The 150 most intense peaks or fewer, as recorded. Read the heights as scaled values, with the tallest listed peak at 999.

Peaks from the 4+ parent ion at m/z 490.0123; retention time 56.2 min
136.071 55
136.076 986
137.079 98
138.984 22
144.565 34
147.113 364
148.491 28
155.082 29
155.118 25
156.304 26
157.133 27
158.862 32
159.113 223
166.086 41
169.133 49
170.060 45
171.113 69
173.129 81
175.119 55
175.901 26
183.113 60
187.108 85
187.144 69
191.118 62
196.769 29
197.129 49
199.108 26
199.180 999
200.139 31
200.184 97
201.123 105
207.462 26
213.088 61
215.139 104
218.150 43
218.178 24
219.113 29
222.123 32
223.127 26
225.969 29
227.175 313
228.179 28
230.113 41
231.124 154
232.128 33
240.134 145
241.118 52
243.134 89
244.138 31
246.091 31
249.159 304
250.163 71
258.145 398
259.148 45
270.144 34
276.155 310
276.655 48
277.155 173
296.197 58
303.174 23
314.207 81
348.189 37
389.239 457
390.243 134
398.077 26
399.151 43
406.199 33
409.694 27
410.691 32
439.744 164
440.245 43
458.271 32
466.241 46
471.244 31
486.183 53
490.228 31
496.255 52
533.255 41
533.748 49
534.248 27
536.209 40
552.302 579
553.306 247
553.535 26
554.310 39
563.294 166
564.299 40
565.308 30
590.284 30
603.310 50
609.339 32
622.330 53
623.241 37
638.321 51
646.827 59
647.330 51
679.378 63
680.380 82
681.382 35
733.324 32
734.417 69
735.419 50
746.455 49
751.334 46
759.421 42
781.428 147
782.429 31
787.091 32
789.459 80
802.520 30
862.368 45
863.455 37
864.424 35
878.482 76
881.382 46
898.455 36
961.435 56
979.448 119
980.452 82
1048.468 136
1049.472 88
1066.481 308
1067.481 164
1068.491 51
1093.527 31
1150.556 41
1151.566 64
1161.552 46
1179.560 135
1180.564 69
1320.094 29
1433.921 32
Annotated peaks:
136.076  imm Y
137.079  imm Y 13C
147.113  y1
159.113  int. SV-CO
173.129  int. IS-CO
183.113  int. IS-H2O
187.108  int. SV
199.180  a2
200.184  a2 13C
201.123  int. IS
213.088  int. PD
215.139  int. LE-CO
227.175  b2
228.179  b2 13C
243.134  int. LE
244.138  int. LE 13C
249.159  int. LY-CO
250.163  int. LY-CO 13C
258.145  y2-H2O
259.148  y2-H2O 13C
276.155  y2
277.155  int. LY
296.197  b3-H2O
314.207  b3
389.239  y3
390.243  y3 13C
399.151  int. PDAD
406.199  int. YLE
486.183  int. PDADS
552.302  y4
553.306  y4 13C
554.310  y4 13C2
603.310  b11^2
646.827  b12^2
647.330  b12^2 13C
789.459  b7-H2O
1150.556  y10
Ranked matches:
1. IISVEKHPDADSLYLEK (confidence 99%)
Modifications: none
Formula: C88H141N21O29
Monoisotopic mass: 1956.0204 Da
Matched intensity: 58%
Bonds covered: 9 of 16
Protein: Tyrosine--tRNA ligase (yars1, A0A8C4F954)
Location: 381-397
Order taken from the database: V4-H7, P8-D11

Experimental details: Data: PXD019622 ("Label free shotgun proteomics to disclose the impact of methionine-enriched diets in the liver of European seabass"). Taxon: Dicentrarchus labrax. Experimental condition: material: liver; time: 85 days of feeding. Enzyme: trypsin. Measured on Q Exactive.